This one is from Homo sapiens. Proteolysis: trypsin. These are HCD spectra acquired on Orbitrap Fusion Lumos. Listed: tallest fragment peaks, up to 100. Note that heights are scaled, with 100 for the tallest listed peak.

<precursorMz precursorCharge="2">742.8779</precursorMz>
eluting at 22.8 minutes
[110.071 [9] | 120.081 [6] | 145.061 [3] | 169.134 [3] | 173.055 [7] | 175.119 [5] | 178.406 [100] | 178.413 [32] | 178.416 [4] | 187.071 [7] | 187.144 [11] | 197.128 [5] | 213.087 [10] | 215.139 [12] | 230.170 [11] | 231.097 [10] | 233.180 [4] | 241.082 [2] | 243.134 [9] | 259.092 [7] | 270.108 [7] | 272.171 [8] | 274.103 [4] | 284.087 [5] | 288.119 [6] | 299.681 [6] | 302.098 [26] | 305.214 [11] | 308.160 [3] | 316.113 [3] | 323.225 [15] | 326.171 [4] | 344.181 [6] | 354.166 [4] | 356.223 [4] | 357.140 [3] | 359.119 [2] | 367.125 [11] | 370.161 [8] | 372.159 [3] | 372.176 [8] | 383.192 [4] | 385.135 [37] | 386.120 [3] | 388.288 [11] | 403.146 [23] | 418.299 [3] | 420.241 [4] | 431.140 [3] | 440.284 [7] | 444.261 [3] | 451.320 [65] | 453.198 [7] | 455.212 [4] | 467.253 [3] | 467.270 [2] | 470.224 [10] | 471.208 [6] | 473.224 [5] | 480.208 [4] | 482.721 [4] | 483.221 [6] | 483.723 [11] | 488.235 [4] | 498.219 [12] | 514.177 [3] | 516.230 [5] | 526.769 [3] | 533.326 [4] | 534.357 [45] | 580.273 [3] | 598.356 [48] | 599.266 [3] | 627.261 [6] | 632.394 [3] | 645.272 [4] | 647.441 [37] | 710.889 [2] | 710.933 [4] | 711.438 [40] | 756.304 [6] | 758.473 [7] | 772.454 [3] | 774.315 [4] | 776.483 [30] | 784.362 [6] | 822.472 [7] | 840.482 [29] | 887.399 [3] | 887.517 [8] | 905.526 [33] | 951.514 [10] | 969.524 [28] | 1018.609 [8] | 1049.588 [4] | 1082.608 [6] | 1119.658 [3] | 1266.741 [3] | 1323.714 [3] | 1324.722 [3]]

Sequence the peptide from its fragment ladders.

The precursor m/z of 742.8779 at charge 2+ translates to a neutral mass of 1483.741 Da.

y ladder, read from the C-terminal end, beginning with water plus a proton (19.018):
y1 451.320: +432.302 = K(+304.21)
y2 598.356: +147.036 = M(+15.99)
y3 711.438: +113.082 = L/I
y4 840.482: +129.044 = E
y5 969.524: +129.042 = E
y6 1082.608: +113.084 = L/I
Gap between the last y ion and the whole peptide (MH+): 402.14 = residues left unassigned

b series, N-terminal end first, starting from the mass of a proton (1.007):
b2 173.055: +172.048 = possibly D + G
b3 302.098: +129.043 = E
b4 403.146: +101.048 = T
b5 516.230: +113.084 = L/I
b6 645.272: +129.042 = E
b7 774.315: +129.043 = E
b8 887.399: +113.084 = L/I
MH+ less water exceeds the last b ion by 579.34, corresponding to possibly K(+304.21) + M(+15.99)

So far the sequence reads (172.048 Da)ETLEELM[+15.9949]K[+304.2071], with masses in place of the unread parts. L is written for L/I.

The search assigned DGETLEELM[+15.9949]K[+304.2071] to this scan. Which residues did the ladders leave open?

172.048 Da is DG, whose residues add up to 172.048.
The peptide's calculated mass is 1483.740 Da.

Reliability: near certain, 99%
Fragment ions: a2 145.06, b2 173.06, internal GET-H2O 270.11, a3 274.10, b3-H2O 284.09, internal GET 288.12, b3 302.10, intact tag 305.21, internal ETL-H2O 326.17, internal ETL 344.18, internal LEE-H2O 354.17, internal LEE 372.18, b4-H2O 385.14, b4 403.15, y1 451.32, internal ETLE 473.22, a5 488.24, b5-H2O 498.22, b5 516.23, y2-CH4SO 534.36, y2 598.36, b6-H2O 627.26, b6 645.27, y3-CH4SO 647.44, y3 711.44, b7-H2O 756.30, b7 774.32, y4-CH4SO 776.48, y4-H2O 822.47, y4 840.48, b8 887.40, y5-CH4SO 905.53, y5-H2O 951.51, y5 969.52, y6-CH4SO 1018.61, y6 1082.61, y7-CH4SO 1119.66